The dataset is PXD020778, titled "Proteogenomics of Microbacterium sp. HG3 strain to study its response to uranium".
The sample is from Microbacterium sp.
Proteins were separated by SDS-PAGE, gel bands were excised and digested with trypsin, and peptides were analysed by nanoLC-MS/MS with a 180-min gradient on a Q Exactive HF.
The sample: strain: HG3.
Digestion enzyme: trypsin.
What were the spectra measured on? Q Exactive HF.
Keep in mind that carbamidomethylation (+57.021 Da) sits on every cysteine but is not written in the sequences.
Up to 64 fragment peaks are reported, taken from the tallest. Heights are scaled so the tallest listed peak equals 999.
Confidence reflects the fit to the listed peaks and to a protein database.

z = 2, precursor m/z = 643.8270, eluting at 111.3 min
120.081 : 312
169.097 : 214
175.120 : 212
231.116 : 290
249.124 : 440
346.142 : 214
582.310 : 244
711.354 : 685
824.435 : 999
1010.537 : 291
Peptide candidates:
- EFSVLEYLMR, secure, 99%
Calculated monoisotopic mass: 1285.6377 Da
Protein match: Response regulator transcription factor (NMQ05_17810, A0ACD4B5T8)
Position in protein: 154-163
Neutral mass: 1285.639 Da
Fragment annotation: 120.081 is immonium F; 175.120 is y1+; 249.124 is a2+; 346.142 is b3-H2O+; 582.310 is y4+; 711.354 is y5+; 824.435 is y6+; 1010.537 is y8+